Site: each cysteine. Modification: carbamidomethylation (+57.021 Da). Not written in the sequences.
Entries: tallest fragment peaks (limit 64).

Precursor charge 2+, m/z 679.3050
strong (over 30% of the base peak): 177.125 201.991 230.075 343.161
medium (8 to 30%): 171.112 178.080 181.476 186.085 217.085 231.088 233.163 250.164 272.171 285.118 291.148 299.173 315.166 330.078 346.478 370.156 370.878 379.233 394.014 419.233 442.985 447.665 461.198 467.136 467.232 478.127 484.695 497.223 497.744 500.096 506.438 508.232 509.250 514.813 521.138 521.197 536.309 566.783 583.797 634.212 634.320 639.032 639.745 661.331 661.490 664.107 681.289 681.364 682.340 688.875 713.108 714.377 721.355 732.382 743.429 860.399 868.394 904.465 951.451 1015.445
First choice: DNIFM[+15.9949]SNTFPR (confidence 0.99)
PTMs: oxidation on M5; Elemental formula: C59H88N16O19S; Mass error: -13.1 ppm; Bond coverage: 7 of 10; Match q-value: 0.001; Neutral mass: 1356.595 Da
Ions assigned: 230.075 (b2), 272.171 (y2), 315.166 (a3), 343.161 (b3), 419.233 (y3), 508.232 (y8++), 634.320 (y5), 721.355 (y6), 868.394 (y7), 1015.445 (y8)

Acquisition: Protease used: trypsin.